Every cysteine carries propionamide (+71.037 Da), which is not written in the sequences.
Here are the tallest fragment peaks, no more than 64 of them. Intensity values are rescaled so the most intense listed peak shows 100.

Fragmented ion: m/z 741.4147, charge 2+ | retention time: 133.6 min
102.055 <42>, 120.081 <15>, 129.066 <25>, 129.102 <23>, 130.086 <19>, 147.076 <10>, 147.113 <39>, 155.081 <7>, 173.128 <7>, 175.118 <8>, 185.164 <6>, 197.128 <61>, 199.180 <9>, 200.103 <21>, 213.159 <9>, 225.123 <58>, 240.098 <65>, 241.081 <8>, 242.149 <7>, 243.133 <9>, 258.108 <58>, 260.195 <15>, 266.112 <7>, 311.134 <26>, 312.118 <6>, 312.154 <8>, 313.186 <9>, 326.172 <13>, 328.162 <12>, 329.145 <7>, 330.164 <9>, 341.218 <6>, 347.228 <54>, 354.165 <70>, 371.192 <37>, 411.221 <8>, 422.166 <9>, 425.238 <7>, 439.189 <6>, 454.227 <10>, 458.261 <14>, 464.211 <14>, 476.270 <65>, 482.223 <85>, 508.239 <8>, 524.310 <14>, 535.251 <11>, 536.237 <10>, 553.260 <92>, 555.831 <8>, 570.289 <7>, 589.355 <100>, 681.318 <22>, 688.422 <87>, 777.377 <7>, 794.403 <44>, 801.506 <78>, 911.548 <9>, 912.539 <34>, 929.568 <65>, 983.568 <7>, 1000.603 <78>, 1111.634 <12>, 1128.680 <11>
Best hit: (pyro)-QLEQAQLVIESIK, probability 0.99
Mods: cyclisation to pyroglutamate on the N-terminus
Calculated mass: 1480.8137 Da
Precursor mass error: +0.8 ppm
Intensity explained: 90%
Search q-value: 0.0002
Fragment ions:
y_5+	589.355
b_5+	553.260
y_6+	688.422
b_4+	482.223
y_9+	1000.603
y_7+	801.506
b_3+	354.165
y_4+	476.270
y_8+	929.568
internal-EQ-H2O	240.098
a_2+	197.128
b_2+	225.123
internal-EQ	258.108
y_3+	347.228
b_7+	794.403
Imm-E	102.055
y_1+	147.113
internal-LEQ	371.192
y_8-NH3+	912.539
internal-EQA-H2O	311.134
y_1-H2O+	129.102
b_6+	681.318
internal-QA	200.103
y_1-NH3+	130.086
y_2+	260.195
y_4-H2O+	458.261
b_4-H2O+	464.211
a_3+	326.172
internal-QAQ	328.162
y_10-NH3+	1111.634
b_5-H2O+	535.251
b_5-NH3+	536.237
a_4+	454.227
internal-IES	330.164
y_8-H2O+	911.548
internal-LE	243.133
internal-LV	213.159
internal-AQL	313.186
internal-IES-H2O	312.154
y_10-H2O++	555.831
internal-QL	242.149
internal-EQA	329.145
b_7-NH3+	777.377
y_9-NH3+	983.568
internal-QLV	341.218
internal-LV-CO	185.164

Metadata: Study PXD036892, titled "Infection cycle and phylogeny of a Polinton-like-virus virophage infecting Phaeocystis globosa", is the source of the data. The sample: method: Q Exactive HF. Digestion of the proteins employed trypsin. Fragmentation | HCD.